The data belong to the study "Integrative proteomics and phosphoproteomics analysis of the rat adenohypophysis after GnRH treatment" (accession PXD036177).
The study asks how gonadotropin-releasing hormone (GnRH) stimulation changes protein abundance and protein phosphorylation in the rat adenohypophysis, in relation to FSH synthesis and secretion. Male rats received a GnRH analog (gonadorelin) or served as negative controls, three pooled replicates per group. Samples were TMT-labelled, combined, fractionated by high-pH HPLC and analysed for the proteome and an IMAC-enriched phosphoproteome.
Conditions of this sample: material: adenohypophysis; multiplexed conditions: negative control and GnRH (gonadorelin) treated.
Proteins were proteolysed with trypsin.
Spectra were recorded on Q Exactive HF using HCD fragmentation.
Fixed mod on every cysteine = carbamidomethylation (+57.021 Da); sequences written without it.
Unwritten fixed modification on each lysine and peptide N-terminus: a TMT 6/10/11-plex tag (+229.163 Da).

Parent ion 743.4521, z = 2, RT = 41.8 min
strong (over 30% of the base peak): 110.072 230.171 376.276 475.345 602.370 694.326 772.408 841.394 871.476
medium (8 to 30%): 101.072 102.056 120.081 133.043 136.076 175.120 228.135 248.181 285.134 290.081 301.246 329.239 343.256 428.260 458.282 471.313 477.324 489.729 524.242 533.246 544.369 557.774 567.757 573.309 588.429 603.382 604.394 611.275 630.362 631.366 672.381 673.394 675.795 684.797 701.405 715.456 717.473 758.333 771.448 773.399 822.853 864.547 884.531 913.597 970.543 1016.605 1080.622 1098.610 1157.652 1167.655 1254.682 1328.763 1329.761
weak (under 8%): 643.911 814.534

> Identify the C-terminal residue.
K, that is, lysine.

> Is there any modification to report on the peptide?
None to report.

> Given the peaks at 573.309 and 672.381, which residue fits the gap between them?
It works out to 99.072, which fits valine (V) (residue mass 99.068).

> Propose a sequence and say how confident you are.
VEDVVLPEK
Est. probability: 0.99

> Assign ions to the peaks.
102.056 is Imm-E, 230.171 is tag ion, 301.246 is a(1), 329.239 is b(1), 376.276 is y(1), 458.282 is b(2), 573.309 is b(3), 602.370 is y(3), 672.381 is b(4), 715.456 is y(4), 771.448 is b(5), 814.534 is y(5), 884.531 is b(6), 913.597 is y(6), 1157.652 is y(8)

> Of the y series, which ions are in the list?
y1, y3, y4, y5, y6 and y8.

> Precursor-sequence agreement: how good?
Against the calculated m/z of 743.4501, the error is +2.7 ppm.

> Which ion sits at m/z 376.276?
The annotation at m/z 376.276 is y(1), which stands for the last residue (K), charge 1+.

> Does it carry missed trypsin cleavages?
Missed sites: 0.